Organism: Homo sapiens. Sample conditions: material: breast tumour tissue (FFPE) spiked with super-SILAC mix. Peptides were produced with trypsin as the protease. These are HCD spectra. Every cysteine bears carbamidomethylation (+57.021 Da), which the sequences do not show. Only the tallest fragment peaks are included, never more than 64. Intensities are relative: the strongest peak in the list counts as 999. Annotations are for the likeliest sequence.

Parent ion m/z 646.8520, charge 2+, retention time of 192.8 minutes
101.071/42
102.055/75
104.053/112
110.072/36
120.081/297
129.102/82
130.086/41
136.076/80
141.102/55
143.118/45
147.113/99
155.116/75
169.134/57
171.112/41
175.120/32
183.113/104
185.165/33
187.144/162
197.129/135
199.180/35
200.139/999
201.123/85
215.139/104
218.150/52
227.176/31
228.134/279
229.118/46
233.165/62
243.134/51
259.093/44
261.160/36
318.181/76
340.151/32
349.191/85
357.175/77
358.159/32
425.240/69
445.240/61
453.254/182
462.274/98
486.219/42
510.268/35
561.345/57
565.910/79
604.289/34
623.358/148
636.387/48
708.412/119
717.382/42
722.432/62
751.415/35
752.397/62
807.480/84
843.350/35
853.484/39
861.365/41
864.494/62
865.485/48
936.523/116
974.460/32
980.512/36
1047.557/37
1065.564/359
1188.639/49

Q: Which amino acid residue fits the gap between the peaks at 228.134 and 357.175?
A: A residue mass of 129.043, that of glutamate (E), matches the observed gap of 129.041.

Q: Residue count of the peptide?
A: Peptide length = 11 residues.

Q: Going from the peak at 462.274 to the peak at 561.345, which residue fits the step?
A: Gap of 99.071 observed, consistent with residue mass 99.068 for valine (V).

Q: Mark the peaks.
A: y_1 +K at 147.113; y_2 +A at 218.150; y_3 +M at 349.191; y_4 +L at 462.274; y_5 +V at 561.345; y_6 +F at 708.412; y_7 +V at 807.480; y_8 +E at 936.523; y_9 +E at 1065.564; b_2 +NI at 228.134; b_3 +E at 357.175; b_4 +E at 486.219; y_1-H2O at 129.102; y_1-NH3 at 130.086; y_2-NH3 at 201.123; y_9-H2O at 1047.557; b_3-NH3 at 340.151; a_2 at 200.139; int IE-CO at 215.139; int EV at 229.118; int IE at 243.134; int EE at 259.093; int EEV at 358.159; Imm-E at 102.055; Imm-M at 104.053; Imm-F at 120.081

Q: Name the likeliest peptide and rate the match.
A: {"NIEEVFVLMAK": 0.99}

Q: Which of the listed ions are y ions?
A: y1, y2, y3, y4, y5, y6, y7, y8 and y9.